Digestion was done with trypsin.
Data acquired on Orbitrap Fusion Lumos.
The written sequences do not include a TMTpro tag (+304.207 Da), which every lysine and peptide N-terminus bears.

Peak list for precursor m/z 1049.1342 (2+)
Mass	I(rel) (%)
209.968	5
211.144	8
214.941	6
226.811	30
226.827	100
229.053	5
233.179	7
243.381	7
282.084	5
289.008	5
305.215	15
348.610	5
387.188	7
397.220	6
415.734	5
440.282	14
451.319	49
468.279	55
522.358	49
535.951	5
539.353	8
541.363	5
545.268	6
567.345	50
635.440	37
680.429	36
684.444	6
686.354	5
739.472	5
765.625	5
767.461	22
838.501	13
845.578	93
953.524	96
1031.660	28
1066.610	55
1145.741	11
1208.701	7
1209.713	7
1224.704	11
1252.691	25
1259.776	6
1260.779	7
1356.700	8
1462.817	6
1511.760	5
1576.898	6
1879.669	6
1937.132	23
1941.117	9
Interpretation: YVLSADIWPLLAK (0.99)
Formula: C89[13C]14H163N17[15N]4O24 | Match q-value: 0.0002 | Observed mass: 2096.254 Da
Assigned peaks:
| m/z | ion |
|---|---|
| 451.319 | y1+ |
| 522.358 | y2+ |
| 635.440 | y3+ |
| 845.578 | y5+ |
| 1031.660 | y6+ |
| 1259.776 | y8+ |
| 468.279 | b1+ |
| 567.345 | b2+ |
| 680.429 | b3+ |
| 767.461 | b4+ |
| 838.501 | b5+ |
| 953.524 | b6+ |
| 1066.610 | b7+ |
| 1252.691 | b8+ |
| 1462.817 | b10+ |
| 440.282 | a1+ |
| 539.353 | a2+ |
| 739.472 | a4+ |
| 211.144 | PL internal |
| 387.188 | LSAD internal |
| 397.220 | IWP internal |
| 305.215 | intact tag |
| 1260.779 | y8+ M+1 |